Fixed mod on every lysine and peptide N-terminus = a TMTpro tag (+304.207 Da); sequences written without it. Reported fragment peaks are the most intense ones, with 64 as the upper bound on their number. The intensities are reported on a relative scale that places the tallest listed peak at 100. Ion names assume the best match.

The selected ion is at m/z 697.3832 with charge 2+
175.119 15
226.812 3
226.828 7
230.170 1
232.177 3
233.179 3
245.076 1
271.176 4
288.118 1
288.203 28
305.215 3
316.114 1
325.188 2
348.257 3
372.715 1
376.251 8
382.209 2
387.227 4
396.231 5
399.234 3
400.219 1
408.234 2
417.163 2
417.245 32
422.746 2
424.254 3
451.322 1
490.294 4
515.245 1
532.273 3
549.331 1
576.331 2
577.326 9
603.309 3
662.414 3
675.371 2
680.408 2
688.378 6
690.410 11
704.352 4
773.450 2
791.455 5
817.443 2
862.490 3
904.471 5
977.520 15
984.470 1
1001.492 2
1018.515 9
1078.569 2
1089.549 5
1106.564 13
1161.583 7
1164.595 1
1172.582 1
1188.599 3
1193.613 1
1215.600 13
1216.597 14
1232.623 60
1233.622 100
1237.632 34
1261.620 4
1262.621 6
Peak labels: 175.119 y1; 271.176 y2-NH3; 288.118 internal-TAD; 288.203 y2; 305.215 whole tag; 316.114 internal-ADE; 348.257 a1; 376.251 b1; 399.234 y3-H2O; 400.219 y3-NH3; 417.163 internal-TADE; 417.245 y3; 490.294 b2; 515.245 y4-NH3; 532.273 y4; 549.331 a3; 577.326 b3; 603.309 y5; 662.414 a4; 688.378 prec-H2O++; 690.410 b4; 704.352 y6; 773.450 b5-H2O; 791.455 b5; 817.443 y7; 862.490 b6; 904.471 y8; 977.520 b7; 1001.492 y9-NH3; 1018.515 y9; 1078.569 a8; 1106.564 b8
Assignment: ANSITADEIR 0.99
Modifications: only the fixed ones | Elemental formula: C52[13C]7H101N15[15N]2O21 | Mass error: -1.1 ppm | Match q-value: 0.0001 | Neutral mass: 1392.752 Da | Residues whose order the peaks leave open: none

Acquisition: enzyme=trypsin. Measured on Orbitrap Fusion Lumos.